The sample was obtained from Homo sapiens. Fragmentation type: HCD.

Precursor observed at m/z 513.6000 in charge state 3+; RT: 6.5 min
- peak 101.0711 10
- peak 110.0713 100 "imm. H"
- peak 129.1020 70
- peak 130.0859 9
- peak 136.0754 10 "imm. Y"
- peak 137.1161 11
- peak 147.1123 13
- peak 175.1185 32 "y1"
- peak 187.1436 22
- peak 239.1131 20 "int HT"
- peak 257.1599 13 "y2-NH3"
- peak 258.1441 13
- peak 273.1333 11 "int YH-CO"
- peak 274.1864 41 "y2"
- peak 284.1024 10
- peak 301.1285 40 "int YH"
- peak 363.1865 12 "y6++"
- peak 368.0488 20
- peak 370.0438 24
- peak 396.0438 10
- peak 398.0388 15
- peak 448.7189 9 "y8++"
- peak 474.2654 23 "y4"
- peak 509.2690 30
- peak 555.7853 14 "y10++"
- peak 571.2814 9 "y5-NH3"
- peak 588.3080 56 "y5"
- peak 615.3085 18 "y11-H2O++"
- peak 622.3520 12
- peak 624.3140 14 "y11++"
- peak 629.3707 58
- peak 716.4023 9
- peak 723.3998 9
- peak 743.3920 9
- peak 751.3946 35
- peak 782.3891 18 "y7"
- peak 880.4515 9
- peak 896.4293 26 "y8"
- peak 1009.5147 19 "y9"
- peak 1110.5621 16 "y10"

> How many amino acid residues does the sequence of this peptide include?
Length: 13 residues.

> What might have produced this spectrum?
KYHTINGHNAEVR, probability 0.99

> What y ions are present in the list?
y1, y2, y4, y5, y6, y7, y8, y9, y10 and y11.